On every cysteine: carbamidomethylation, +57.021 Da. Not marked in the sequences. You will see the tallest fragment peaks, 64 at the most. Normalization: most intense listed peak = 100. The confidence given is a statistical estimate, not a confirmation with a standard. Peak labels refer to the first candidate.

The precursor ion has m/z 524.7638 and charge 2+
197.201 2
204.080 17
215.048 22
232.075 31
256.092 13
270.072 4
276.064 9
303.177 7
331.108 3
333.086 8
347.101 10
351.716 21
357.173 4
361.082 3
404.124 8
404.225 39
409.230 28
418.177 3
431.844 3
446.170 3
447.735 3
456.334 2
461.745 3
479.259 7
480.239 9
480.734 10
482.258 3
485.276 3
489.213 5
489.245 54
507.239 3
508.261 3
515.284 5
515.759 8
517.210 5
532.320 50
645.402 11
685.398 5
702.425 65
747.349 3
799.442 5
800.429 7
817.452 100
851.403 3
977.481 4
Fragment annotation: 204.080 [a2], 232.075 [b2], 276.064 [internal-CD], 303.177 [y2], 333.086 [internal-CDG], 347.101 [b3], 351.716 [y6^2], 404.124 [b4], 404.225 [y3], 409.230 [y7^2], 446.170 [internal-CDGL], 480.239 [y8-H2O^2], 480.734 [y8-NH3^2], 489.213 [a5], 489.245 [y8^2], 515.759 [prec-H2O^2], 517.210 [b5], 532.320 [y4], 645.402 [y5], 685.398 [y6-NH3], 702.425 [y6], 799.442 [y7-H2O], 800.429 [y7-NH3], 817.452 [y7], 977.481 [y8]
Suggested sequence: ACDGLKTQR 99%
Mods: only the fixed ones
Theoretical neutral mass: 1047.5131 Da
Cleavages seen: 7 of 8
Protein match: NADH-ubiquinone oxidoreductase 78 kDa subunit, mitochondrial (CTHT_0005960, G0RYA1)
Residues: 305-313
Taxon: Chaetomium thermophilum
Measured neutral mass: 1047.513 Da
Cleavage: one end was not made by the enzyme

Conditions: Sampled organism(s): Thermochaetoides thermophila. The sample: material: purified mitochondrial complex I. Protease used: trypsin. Note that the data were acquired on Orbitrap Fusion Lumos with HCD fragmentation.